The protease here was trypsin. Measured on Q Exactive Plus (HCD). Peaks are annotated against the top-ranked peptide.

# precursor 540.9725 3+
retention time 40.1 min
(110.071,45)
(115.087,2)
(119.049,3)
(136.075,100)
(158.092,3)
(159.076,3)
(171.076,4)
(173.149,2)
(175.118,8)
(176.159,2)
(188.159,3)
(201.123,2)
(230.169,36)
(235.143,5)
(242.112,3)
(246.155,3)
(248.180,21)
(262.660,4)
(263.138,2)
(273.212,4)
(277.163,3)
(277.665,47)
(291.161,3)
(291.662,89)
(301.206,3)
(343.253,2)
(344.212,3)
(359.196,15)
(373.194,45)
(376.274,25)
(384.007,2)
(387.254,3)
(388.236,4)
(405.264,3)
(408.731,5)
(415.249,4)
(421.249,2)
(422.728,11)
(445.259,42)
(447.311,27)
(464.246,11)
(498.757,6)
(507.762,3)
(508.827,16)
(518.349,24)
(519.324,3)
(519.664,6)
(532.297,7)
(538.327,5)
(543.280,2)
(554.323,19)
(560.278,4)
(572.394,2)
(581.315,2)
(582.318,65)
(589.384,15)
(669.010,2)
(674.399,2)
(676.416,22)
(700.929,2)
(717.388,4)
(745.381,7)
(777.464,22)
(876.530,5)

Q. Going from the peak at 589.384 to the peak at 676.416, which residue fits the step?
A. The residue matching the gap of 87.032 is serine (S), residue mass 87.032.

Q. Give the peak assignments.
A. Imm-Y 136.075, b4++ 291.662, b4 582.318, Imm-H 110.071, b5++ 373.194, b3 445.259, whole tag 230.169, y2 447.311, y1 376.274, y3 518.349, y6 777.464, y5 676.416, a4 554.323, y4 589.384, b7-H2O++ 464.246, b6++ 422.728, b5 745.381, y7 876.530, internal YV-CO 235.143, b2 388.236, a5 717.388, a1 273.212, b8-H2O++ 507.762, internal SA 159.076, b1 301.206, internal VT 201.123, internal YV 263.138, b9-H2O++ 543.280

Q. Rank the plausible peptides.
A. {"[TMT6plex]-ASGHYVTSAAAK[TMT6plex]": "near certain, 99%"}

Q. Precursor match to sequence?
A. The error is -4.9 ppm, given a calculated m/z of 540.9752.

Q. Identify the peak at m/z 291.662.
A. Ion: b4++. m/z: 291.662. Corresponds to the first 4 residues (ASGH), charge 2+.

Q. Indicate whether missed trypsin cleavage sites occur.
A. Missed sites: 0.